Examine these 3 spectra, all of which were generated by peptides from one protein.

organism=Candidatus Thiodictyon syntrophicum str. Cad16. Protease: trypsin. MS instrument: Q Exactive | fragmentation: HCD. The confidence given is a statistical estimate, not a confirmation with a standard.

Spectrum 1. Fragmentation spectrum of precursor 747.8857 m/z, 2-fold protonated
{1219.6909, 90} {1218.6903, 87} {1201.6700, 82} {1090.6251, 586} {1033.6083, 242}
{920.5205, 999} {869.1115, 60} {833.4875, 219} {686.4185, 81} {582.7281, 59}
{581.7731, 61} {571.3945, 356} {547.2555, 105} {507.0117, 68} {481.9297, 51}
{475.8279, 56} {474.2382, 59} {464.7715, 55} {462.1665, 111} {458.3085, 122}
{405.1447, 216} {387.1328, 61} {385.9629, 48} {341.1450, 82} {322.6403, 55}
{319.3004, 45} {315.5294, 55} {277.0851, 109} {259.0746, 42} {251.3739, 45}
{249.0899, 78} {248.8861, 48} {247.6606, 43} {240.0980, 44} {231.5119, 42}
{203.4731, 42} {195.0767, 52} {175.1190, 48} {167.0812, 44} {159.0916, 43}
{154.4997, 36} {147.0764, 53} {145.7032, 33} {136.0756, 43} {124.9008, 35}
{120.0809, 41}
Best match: M(ox)EQGISFDLGLIR (very strong, 99%)
Explained peaks: y8 920.5205, y10 1090.6251, y5 571.3945, y9 1033.6083, y7 833.4875, b3 405.1447, y4 458.3085, b4 462.1665, b2 277.0851, y11+i 1219.6909, y11 1218.6903, b3-CH4SO 341.1450, y6 686.4185, a2 249.0899, b3-H2O 387.1328, y1 175.1190, b2-H2O 259.0746, imm(F) 120.0809

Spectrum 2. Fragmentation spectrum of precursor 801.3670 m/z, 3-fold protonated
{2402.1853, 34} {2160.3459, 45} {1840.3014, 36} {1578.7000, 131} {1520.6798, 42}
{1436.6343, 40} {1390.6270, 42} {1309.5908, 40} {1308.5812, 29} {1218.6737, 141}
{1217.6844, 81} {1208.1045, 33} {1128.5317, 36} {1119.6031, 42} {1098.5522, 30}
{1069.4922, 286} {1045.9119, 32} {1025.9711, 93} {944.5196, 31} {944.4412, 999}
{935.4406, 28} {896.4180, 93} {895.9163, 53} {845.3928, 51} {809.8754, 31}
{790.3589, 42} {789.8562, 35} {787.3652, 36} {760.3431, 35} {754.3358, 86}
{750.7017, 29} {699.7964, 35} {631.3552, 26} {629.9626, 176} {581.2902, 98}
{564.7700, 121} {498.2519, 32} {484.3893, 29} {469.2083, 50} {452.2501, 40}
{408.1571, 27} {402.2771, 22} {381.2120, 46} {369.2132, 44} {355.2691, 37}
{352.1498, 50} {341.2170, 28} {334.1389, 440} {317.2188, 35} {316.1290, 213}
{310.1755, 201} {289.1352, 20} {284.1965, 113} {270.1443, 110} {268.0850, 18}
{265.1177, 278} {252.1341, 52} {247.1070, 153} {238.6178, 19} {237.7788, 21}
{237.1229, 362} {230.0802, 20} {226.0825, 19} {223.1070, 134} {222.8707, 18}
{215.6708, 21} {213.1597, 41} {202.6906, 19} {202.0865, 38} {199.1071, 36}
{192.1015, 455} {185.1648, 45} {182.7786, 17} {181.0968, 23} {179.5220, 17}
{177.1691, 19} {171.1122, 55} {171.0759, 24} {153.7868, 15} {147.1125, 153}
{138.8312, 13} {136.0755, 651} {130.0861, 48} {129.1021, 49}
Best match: YTSYPTAVEFDERFDEAAYK (very strong, 99%)
Explained peaks: y16(2+) 944.4412, imm(Y) 136.0755, b3-H2O 334.1389, a2 237.1229, y18(2+) 1069.4922, b2 265.1177, y2 310.1755, y1 147.1125, b2-H2O 247.1070, y9(2+) 564.7700, internal PTA 270.1443, y5 581.2902, y15(2+)+i 896.4180, y17(2+) 1025.9711, internal AV 171.1122, y15(2+) 895.9163, internal PTA-H2O 252.1341, y14(2+) 845.3928, b3 352.1498, y1-H2O 129.1021, y1-NH3 130.0861, y3 381.2120, internal PTAV 369.2132, y11 1390.6270, y4 452.2501, y9 1128.5317, internal PT 199.1071, y12(2+) 760.3431, internal PTAVE 498.2519, y13(2+) 809.8754, y16-H2O(2+) 935.4406, internal PT-H2O 181.0968

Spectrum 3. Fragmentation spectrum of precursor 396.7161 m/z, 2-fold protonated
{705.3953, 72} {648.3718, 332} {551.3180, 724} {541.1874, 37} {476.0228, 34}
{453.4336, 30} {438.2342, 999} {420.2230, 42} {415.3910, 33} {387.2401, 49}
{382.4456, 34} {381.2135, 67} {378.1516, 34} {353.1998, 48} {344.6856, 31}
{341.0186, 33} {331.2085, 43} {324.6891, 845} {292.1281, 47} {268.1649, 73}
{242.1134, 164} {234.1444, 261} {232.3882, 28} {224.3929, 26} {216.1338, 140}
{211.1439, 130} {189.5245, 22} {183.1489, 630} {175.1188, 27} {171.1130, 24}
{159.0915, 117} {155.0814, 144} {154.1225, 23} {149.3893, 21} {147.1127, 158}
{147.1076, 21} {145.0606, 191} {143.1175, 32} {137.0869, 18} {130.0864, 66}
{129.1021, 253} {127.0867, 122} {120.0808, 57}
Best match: SGPIGFSK (very strong, 99%)
Explained peaks: y4 438.2342, y6(2+) 324.6891, y5 551.3180, internal PI-CO 183.1489, y6 648.3718, y2 234.1444, y1-H2O 129.1021, b2 145.0606, b3 242.1134, y1 147.1127, internal GP 155.0814, y2-H2O 216.1338, internal PI 211.1439, internal GP-CO 127.0867, internal GPI 268.1649, y7 705.3953, y3 381.2135, y1-NH3 130.0864, imm(F) 120.0808, y7(2+) 353.1998, internal GFS 292.1281, y4-H2O 420.2230, internal IG-CO 143.1175, y7-NH3(2+) 344.6856, internal IG 171.1130

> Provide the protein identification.
Coproporphyrinogen-III oxidase (THSYN_17785, A0A2K8UAL3).

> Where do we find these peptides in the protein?
MEQGISFDLGLIR (1-13), YTSYPTAVEFDERFDEAAYK (22-41), SGPIGFSK (452-459).

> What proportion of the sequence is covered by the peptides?
Residue count: 41 covered of 461 total (9%).